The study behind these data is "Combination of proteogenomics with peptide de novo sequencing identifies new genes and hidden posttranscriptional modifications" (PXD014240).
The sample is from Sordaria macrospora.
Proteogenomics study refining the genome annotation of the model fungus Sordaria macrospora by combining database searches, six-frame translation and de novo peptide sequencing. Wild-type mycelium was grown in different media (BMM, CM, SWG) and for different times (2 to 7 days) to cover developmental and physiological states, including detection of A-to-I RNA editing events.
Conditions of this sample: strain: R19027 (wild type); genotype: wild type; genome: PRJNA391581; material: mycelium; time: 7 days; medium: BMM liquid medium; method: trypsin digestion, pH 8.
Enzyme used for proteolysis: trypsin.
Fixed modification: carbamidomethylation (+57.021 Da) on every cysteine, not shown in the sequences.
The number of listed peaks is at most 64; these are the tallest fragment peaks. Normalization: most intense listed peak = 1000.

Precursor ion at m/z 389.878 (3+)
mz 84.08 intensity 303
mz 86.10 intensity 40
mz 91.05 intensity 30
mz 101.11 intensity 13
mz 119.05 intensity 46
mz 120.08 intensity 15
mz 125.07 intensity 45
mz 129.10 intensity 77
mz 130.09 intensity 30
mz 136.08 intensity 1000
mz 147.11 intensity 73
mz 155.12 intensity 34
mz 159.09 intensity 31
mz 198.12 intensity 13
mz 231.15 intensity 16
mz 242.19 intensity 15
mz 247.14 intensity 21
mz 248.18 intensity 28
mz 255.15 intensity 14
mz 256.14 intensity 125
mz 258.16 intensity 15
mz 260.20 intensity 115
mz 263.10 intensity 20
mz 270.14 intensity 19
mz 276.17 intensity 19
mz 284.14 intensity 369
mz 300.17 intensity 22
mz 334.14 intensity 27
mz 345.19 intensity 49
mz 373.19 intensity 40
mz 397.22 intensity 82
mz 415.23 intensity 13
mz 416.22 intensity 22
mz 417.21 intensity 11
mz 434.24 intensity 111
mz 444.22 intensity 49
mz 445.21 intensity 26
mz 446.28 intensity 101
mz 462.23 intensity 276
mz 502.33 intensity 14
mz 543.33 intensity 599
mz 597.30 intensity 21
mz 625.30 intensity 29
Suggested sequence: KFDAYPWIK 99%
Elemental formula: C59H82N12O13
Calculated mass: 1166.6124 Da
Intensity explained: 91%
Backbone bonds with an ion: 6 of 8
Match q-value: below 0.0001
Species: Sordaria macrospora
Measured neutral mass: 1166.612 Da
Residues the ladder does not order: K1-F2, D3-A4
Fragment assignments: 147.11 is y1, 260.20 is y2, 446.28 is y3, 543.33 is y4, 276.17 is b2, 462.23 is b4, 625.30 is b5, 129.10 is y1-H2O, 130.09 is y1-NH3, 242.19 is y2-H2O, 258.16 is b2-H2O, 373.19 is b3-H2O, 444.22 is b4-H2O, 445.21 is b4-NH3, 101.11 is a1, 248.18 is a2, 434.24 is a4, 597.30 is a5, 256.14 is internal PW-CO, 263.10 is internal FD, 284.14 is internal PW, 300.17 is internal WI, 334.14 is internal FDA, 397.22 is internal PWI, 84.08 is imm(K-NH3), 86.10 is imm(L/I), 120.08 is imm(F), 136.08 is imm(Y), 159.09 is imm(W)